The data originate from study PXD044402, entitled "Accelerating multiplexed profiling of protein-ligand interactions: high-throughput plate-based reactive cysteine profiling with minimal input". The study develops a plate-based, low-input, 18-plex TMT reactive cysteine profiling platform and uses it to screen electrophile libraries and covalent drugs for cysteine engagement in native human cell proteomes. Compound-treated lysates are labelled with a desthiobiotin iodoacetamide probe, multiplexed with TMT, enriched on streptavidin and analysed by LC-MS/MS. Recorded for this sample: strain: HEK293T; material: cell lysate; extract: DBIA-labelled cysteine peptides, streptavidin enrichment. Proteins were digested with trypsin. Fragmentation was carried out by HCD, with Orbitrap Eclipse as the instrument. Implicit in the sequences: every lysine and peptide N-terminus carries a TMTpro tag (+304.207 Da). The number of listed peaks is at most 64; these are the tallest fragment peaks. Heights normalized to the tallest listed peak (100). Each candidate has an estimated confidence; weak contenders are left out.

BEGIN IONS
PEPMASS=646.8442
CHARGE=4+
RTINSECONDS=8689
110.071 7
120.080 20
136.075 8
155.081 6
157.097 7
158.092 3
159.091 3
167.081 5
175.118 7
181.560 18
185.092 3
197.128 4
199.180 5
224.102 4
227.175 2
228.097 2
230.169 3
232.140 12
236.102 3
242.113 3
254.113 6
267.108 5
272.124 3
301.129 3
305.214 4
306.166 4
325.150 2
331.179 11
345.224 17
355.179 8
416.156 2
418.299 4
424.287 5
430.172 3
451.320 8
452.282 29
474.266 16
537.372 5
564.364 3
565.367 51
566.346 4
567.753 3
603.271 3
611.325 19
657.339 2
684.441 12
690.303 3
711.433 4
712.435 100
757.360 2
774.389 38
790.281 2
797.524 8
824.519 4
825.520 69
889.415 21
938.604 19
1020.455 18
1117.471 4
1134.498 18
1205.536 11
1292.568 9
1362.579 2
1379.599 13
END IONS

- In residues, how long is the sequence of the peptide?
  20 residues in total.

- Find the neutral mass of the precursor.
  First m/z − 1.00728, then × 4: 2583.348 Da.

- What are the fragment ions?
  imm(H) = 110.07; imm(F) = 120.08; imm(Y) = 136.08; GP internal = 155.08; PS-CO internal = 157.10; y1-NH3 = 158.09; PS-H2O internal = 167.08; y1 = 175.12; PS internal = 185.09; LL-CO internal = 199.18; GPS-H2O internal = 224.10; LL internal = 227.18; y2 = 232.14; GPS internal = 242.11; PSS-H2O internal = 254.11; HE internal = 267.11; PSS internal = 272.12; YH internal = 301.13; intact tag = 305.21; y5 2+ = 306.17; y3 = 345.22; DYH internal = 416.16; a1 = 424.29; YHE internal = 430.17; b1 = 452.28; y4 = 474.27; a2 = 537.37; b2 = 565.37; y9 2+ = 567.75; y10 2+ = 603.27; y5 = 611.33; a3 = 684.44; y12 2+ = 690.30; b3 = 712.44; y6-NH3 = 757.36; y6 = 774.39; a4 = 797.52; b4 = 825.52; y7 = 889.42; b5 = 938.60; y8 = 1020.46; y9-NH3 = 1117.47; y9 = 1134.50; y10 = 1205.54; y11 = 1292.57; y12-NH3 = 1362.58; y12 = 1379.60

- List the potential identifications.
  FLFLLLGPSSANMDYHEIGR
Certainty: 99%

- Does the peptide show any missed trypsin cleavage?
  There are none.

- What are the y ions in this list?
  y1, y2, y3, y4, y5, y6, y7, y8, y9, y10, y11 and y12.